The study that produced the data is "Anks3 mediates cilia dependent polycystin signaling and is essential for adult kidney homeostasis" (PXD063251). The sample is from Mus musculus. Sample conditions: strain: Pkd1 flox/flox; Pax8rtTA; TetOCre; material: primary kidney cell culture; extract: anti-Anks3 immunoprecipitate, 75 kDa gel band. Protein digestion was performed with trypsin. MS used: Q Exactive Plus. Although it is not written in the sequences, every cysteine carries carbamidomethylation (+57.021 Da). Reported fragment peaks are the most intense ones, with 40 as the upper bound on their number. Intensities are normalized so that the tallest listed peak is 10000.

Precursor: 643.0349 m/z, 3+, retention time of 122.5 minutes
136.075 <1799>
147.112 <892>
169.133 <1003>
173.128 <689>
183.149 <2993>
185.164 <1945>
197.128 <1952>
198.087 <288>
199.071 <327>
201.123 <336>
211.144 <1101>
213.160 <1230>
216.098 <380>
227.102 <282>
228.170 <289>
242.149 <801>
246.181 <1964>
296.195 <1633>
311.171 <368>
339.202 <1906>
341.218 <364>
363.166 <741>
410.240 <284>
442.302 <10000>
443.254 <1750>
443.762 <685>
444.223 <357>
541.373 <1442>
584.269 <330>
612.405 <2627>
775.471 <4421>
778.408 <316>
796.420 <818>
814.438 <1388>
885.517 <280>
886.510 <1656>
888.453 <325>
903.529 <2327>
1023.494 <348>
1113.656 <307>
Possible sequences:
#1 VLQSLGSEPIQYAVPVVK | 0.99
Modifications: none
Precursor mass error: +0.1 ppm
Matched intensity: 90%
From protein: Unconventional myosin-Ic (Myo1c, Q9WTI7)
Location: 910-927
Order not shown by the fragments: V1-L2, S4-E8, P9-I10
Labelled peaks:
  147.11 y1 +K
  246.18 y2 +V
  173.13 y3²⁺ +V
  442.30 y4 +P
  541.37 y5 +V
  612.41 y6 +A
  775.47 y7 +Y
  903.53 y8 +Q
  1113.66 y10 +PI
  213.16 b2 +VL
  341.22 b3 +Q
  814.44 b8
  228.17 y2-H2O
  886.51 y8-NH3
  410.24 b4-H2O
  796.42 b8-H2O
  185.16 a2
  169.13 internal VP-CO
  183.15 internal PI-CO
  197.13 internal VP
  198.09 internal QS-H2O
  201.12 internal SL
  211.14 internal PI
  216.10 internal QS
  227.10 internal EP
  242.15 internal LQ
  296.20 internal VPV
  339.20 internal PIQ
  363.17 internal QYA
  136.08 immonium Y